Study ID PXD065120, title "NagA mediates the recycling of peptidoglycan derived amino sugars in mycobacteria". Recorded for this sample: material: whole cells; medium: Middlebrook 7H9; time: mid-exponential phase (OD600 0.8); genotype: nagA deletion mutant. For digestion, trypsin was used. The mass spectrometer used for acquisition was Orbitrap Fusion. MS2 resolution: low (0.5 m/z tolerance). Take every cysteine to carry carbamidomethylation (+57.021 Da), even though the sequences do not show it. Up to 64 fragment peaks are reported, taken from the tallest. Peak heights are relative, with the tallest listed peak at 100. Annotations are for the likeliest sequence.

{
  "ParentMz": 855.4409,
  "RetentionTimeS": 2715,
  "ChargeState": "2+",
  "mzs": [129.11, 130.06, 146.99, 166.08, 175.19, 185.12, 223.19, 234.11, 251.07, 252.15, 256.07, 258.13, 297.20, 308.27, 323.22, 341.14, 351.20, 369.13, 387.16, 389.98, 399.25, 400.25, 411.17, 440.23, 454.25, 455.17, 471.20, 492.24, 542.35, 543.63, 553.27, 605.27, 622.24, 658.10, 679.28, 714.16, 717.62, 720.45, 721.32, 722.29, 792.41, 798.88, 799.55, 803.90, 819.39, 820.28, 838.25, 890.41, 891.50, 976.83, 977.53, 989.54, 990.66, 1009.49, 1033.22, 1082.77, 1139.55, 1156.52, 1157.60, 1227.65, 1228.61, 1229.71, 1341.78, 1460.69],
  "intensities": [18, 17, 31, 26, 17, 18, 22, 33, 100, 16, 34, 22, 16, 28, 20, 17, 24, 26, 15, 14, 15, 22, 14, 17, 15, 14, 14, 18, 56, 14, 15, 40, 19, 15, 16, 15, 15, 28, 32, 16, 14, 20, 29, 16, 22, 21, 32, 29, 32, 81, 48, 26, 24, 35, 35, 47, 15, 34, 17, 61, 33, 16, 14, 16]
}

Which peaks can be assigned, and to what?
* 146.99 = y1 +K
* 492.24 = y4 +SEE
* 605.27 = y5 +L
* 720.45 = y6 +D
* 819.39 = y7 +V
* 890.41 = y8 +A
* 989.54 = y9 +V
* 798.88 = y15^2
* 251.07 = b2 +LH
* 308.27 = b3 +G
* 622.24 = b6 +ADQ
* 721.32 = b7 +V
* 891.50 = b9 +VA
* 553.27 = b11^2 +VD
* 129.11 = y1-H2O
* 258.13 = y2-H2O
* 387.16 = y3-H2O
* 223.19 = a2
* 351.20 = a4
* 792.41 = a8
* 722.29 = b7 isotope

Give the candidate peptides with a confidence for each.
LHGADQVVAVDLSEEK
Confidence: 0.99

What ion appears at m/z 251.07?
m/z 251.07 is labelled b2, which refers to the first 2 residues (LH), charge 1+.

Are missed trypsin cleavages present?
Zero missed sites.